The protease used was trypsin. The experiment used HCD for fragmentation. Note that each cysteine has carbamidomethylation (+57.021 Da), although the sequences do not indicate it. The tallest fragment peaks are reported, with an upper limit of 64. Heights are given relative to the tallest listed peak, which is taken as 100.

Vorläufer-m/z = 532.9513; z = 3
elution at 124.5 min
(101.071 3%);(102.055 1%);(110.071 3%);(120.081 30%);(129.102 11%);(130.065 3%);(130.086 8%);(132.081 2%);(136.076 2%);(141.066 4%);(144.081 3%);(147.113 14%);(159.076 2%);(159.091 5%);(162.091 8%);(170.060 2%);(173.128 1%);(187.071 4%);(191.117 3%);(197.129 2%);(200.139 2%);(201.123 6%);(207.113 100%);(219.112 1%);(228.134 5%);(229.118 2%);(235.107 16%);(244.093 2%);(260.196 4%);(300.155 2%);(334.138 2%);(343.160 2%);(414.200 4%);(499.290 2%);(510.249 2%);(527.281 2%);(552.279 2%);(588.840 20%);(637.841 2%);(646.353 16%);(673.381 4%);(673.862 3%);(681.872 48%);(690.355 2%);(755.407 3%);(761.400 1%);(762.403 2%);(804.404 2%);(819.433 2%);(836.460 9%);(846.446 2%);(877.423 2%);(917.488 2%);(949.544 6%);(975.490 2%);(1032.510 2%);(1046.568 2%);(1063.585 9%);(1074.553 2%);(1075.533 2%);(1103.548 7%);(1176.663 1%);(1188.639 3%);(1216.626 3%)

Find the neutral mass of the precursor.
First m/z − 1.00728, then × 3: 1595.832 Da.

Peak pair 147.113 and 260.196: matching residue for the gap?
Gap 113.083: leucine or isoleucine (L/I), residue mass 113.084.

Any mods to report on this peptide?
No.

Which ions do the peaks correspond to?
147.113 -> y1 | 260.196 -> y2 | 836.460 -> y6 | 949.544 -> y7 | 1063.585 -> y8 | 1176.663 -> y9 | 588.840 -> y9^2 | 646.353 -> y10^2 | 681.872 -> y11^2 | 755.407 -> y12^2 | 235.107 -> b2 | 129.102 -> y1-H2O | 130.086 -> y1-NH3 | 499.290 -> y4-H2O | 819.433 -> y6-NH3 | 1046.568 -> y8-NH3 | 637.841 -> y10-NH3^2 | 207.113 -> a2 | 159.076 -> AD-CO internal | 187.071 -> AD internal | 191.117 -> FA-CO internal | 200.139 -> IN-CO internal | 201.123 -> DI-CO internal | 219.112 -> FA internal | 228.134 -> IN internal | 229.118 -> DI internal | 300.155 -> ADI internal | 334.138 -> FAD internal | 343.160 -> DIN internal | 414.200 -> ADIN internal | 101.071 -> imm Q | 102.055 -> imm E | 120.081 -> imm F | 136.076 -> imm Y

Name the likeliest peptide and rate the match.
SFADINLYREQIK 99%

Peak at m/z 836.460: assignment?
The ion y6 gives the peak at m/z 836.460; it corresponds to the last 6 residues (YREQIK), charge 1+.

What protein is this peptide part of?
GTPase NRas (NRAS, P01111), residues 89 to 101.

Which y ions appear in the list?
y1, y2, y6, y7, y8, y9, y10, y11 and y12.

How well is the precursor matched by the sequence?
The calculated m/z is 532.9509, so the error is +0.8 ppm.